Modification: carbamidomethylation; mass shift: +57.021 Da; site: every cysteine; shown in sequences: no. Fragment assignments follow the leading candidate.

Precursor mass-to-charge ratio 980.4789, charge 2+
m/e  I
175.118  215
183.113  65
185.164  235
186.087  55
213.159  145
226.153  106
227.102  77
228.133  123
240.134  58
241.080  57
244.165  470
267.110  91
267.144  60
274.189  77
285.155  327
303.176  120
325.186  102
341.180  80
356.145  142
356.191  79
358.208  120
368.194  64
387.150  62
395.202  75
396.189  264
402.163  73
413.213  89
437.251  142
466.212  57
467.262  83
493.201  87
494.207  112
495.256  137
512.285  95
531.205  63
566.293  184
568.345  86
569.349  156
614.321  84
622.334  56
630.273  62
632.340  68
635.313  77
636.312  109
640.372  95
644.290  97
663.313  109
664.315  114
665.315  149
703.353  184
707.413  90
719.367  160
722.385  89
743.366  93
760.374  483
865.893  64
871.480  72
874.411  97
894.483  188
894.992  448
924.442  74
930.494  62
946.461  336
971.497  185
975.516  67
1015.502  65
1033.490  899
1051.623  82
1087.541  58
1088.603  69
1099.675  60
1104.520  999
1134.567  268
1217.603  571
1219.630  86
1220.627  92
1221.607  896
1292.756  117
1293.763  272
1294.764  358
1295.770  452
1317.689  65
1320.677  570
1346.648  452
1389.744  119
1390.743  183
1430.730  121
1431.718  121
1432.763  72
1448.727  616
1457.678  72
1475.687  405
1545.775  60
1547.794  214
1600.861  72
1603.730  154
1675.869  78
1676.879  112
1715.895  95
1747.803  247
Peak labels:
y1 175.12
y2 274.19
y3 437.25
y4 566.29
y5 703.35
y6 760.37
y7 946.46
y8 1033.49
y9 1104.52
y10 1217.60
y11 1346.65
y12 1475.69
y13 1603.73
y15 1747.80
y15 2+ 874.41
b2 213.16
b6 614.32
b7 743.37
y11-NH3 2+ 665.32
y12-H2O 1457.68
y15-NH3 2+ 865.89
b5-H2O 467.26
a2 185.16
int(QEE) 387.15
int(GSQE) 402.16
Possible peptides:
- LVGSQEELASWGHEYVR: 0.99
Modifications: none; Molecular formula: C87H130N24O28; Mass error: -2.7 ppm; Intensity explained: 37%; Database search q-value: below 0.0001; Source protein: 26S proteasome non-ATPase regulatory subunit 2 (PSMD2, Q13200); Species: Homo sapiens; Precursor neutral mass: 1958.943 Da; Residues the ladder does not order: L1-V2, G3-S4
Probably co-isolated: QGVQVQVSTSNISSLEGAR, 2+, precursor 980.51. Ions: b2 186.09, b3 285.16, y3 303.18, b4 413.21, b5 512.29, y6 632.34, y7 719.37, y12 1221.61, y13 1320.68, y14 1448.73, y15 1547.79, y16 1675.87

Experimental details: Species sampled: Homo sapiens. Recorded for this sample: material: retinal pigment epithelium, organelle-enriched fraction; clinical group: no AMD (Minnesota Grading System stage 1). Cleaved with trypsin. Spectra were acquired on Orbitrap Fusion Lumos.